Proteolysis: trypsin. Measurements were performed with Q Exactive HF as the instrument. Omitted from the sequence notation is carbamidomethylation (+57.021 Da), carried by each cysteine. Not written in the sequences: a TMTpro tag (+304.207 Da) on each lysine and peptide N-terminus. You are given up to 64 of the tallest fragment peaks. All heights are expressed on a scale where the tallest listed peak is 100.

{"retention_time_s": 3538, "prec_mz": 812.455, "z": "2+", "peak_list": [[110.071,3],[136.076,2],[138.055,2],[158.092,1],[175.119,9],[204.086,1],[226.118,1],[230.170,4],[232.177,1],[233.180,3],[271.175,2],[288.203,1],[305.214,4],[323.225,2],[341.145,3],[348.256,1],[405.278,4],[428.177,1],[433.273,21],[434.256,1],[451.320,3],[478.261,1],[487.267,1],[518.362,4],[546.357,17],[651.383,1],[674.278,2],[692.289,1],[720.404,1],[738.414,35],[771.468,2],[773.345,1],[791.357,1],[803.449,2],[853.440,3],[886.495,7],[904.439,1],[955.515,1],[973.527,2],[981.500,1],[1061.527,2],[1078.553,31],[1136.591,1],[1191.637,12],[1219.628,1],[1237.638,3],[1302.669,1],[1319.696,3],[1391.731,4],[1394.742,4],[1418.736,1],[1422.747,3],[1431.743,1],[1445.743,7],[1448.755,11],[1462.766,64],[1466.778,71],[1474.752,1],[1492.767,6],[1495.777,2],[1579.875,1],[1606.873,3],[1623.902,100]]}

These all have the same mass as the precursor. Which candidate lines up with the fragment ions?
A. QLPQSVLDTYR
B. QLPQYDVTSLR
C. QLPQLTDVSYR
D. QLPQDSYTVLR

Select D (QLPQDSYTVLR). Matched b and y ions: 8 for A, 9 for B, 8 for C and 15 for D.

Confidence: 99%
Explained peaks: 136.076 is imm. Y, 158.092 is y1-NH3+, 175.119 is y1+, 271.175 is y2-NH3+, 288.203 is y2+, 305.214 is intact tag, 341.145 is int. PQD, 405.278 is a1+, 428.177 is int. PQDS, 433.273 is b1+, 518.362 is a2+, 546.357 is b2+, 651.383 is y5+, 692.289 is int. PQDSYT, 720.404 is y6-H2O+, 738.414 is y6+, 771.468 is b4+, 803.449 is p-H2O++, 853.440 is y7+, 886.495 is b5+, 955.515 is b6-H2O+, 973.527 is b6+, 981.500 is y8+, 1061.527 is y9-NH3+, 1078.553 is y9+, 1136.591 is b7+, 1191.637 is y10+, 1219.628 is b8-H2O+, 1237.638 is b8+, 1623.902 is p+